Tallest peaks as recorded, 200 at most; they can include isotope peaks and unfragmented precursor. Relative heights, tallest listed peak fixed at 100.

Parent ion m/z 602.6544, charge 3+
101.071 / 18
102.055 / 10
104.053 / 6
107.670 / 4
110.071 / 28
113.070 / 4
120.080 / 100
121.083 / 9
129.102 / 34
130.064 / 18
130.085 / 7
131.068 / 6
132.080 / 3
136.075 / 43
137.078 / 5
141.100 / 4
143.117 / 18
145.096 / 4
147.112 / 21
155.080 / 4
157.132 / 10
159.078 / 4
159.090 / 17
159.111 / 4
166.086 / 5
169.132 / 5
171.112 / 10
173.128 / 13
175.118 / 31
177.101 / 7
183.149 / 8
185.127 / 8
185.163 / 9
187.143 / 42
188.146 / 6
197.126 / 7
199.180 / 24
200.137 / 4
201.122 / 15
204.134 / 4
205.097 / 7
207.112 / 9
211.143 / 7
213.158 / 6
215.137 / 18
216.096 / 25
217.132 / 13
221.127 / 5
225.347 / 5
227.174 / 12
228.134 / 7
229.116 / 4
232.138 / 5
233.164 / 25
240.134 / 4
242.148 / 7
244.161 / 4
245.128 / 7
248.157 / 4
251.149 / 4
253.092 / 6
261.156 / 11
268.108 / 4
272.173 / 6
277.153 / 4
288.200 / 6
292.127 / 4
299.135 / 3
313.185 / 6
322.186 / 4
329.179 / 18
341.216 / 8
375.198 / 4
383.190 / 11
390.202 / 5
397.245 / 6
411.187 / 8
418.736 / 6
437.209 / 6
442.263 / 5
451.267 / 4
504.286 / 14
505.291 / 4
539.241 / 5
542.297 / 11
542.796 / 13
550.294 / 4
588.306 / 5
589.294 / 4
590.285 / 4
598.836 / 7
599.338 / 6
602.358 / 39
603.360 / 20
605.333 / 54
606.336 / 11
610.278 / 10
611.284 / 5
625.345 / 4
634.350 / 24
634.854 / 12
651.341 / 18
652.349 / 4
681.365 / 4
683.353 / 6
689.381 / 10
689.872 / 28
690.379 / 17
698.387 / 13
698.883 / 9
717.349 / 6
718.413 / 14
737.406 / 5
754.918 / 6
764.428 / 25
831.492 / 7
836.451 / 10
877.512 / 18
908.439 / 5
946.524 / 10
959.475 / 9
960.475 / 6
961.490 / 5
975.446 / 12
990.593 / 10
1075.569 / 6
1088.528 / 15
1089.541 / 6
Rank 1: [Gln->pyro-Glu]-QDALQALHDLITSK[GG]R
Est. probability: 0.99
Modifications: cyclisation to pyroglutamate on the N-terminus and a diglycine remnant of ubiquitin on K14 | Molecular formula: C77H128N24O26 | Theoretical neutral mass: 1804.9432 Da | Precursor error: -1.0 ppm | Share of listed intensity explained: 31% | Backbone bonds with an ion: 11 of 14 | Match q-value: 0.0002 | Order not fixed by the main ion series: Q1-A3, S13-K14
Fragment matches: 101.071 Imm-Q, 110.071 Imm-H, 175.118 y1, 313.185 internal ALQ, 322.186 internal ALH, 383.190 a4, 411.187 b4, 437.209 internal ALHD, 504.286 y3, 505.291 y3 13C, 539.241 b5, 542.297 y8++, 542.796 y8++ 13C, 588.306 y4-NH3, 598.836 y9++, 599.338 y9++ 13C, 605.333 y4, 606.336 y4 13C, 610.278 b6, 611.284 b6 13C, 625.345 y10-H2O++, 634.350 y10++, 634.854 y10++ 13C, 689.381 y11-H2O++, 689.872 y11-NH3++, 690.379 y11-NH3++ 13C, 698.387 y11++, 698.883 y11++ 13C, 718.413 y5, 754.918 y12++, 831.492 y6, 946.524 y7, 975.446 b9, 1088.528 b10, 1089.541 b10 13C

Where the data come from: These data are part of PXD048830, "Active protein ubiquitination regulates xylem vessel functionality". The sample was obtained from Arabidopsis thaliana. Arabidopsis seedlings carrying inducible VND7-VP16-GR, vector control, and seiv6 or seiv9 suppressor mutants were treated with dexamethasone or DMSO for 6 h. Ubiquitinated peptides were enriched and profiled to see how VND7 induction changes ubiquitination and how seiv mutations disturb it. The sample: material: seedling; treatment: dexamethasone (DEX); dose: 10 uM; time: 6 h; medium: Murashige and Skoog medium; extract: ubiquitin remnant (K-ε-GG) peptide immunoprecipitation. The digesting enzyme was trypsin. Which instrument and fragmentation? Q Exactive Plus and HCD.